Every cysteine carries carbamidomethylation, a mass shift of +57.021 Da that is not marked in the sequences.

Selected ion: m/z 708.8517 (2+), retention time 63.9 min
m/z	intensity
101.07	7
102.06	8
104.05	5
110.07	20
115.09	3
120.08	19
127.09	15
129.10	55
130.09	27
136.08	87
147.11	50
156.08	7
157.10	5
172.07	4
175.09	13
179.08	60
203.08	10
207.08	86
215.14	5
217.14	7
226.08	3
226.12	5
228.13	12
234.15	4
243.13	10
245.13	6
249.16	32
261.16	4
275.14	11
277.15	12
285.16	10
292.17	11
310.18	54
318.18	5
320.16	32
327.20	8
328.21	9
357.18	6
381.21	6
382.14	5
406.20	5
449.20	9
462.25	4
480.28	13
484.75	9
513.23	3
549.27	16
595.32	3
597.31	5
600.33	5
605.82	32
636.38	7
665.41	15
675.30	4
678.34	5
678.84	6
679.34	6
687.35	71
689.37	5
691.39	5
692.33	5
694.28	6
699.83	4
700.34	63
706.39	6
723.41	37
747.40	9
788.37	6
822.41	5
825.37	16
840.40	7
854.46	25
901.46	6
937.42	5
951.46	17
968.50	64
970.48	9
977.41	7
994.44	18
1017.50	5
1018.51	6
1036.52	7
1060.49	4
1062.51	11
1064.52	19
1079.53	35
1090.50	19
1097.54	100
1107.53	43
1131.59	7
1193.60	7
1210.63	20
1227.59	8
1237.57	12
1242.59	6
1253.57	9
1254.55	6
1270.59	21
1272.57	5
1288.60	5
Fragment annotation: {"y_1": 147.11, "y_2": 310.18, "y_4": 480.28, "y_5": 636.38, "y_6": 723.41, "y_7": 854.46, "y_8": 968.50, "y_8^2": 484.75, "y_9": 1097.54, "y_9^2": 549.27, "y_10": 1210.63, "y_10^2": 605.82, "b_1": 207.08, "b_2": 320.16, "b_5": 694.28, "b_7": 937.42, "b_8": 994.44, "b_9": 1107.53, "b_10": 1270.59, "y_1-H2O": 129.10, "y_1-NH3": 130.09, "y_6-NH3": 706.39, "y_9-H2O": 1079.53, "y_10-NH3": 1193.60, "b_8-NH3": 977.41, "b_9-NH3": 1090.50, "b_10-NH3": 1253.57, "a_1": 179.08, "a_2": 292.17, "a_10": 1242.59, "prec-NH3^2": 700.34, "internal-IE-CO": 215.14, "internal-IE": 243.13, "internal-IY-CO": 249.16, "internal-IY": 277.15, "internal-IEN": 357.18, "imm E": 102.06, "imm M": 104.05, "imm Y": 136.08}
Plausible peptides: {"(carb)-YIENMSRGIYK": "99%"}
Calculated mass: 1415.6867 Da
Precursor mass error: +1.5 ppm
Intensity explained: 68%
Bond coverage: 10 of 10
From protein: PHD finger protein 6 (PHF6, Q8IWS0)
Order taken from the database: none

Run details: Sample source (organism): Homo sapiens. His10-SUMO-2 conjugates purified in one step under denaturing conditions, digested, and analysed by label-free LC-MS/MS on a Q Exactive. Proteins were digested with trypsin. The technique used to fragment the peptides was HCD.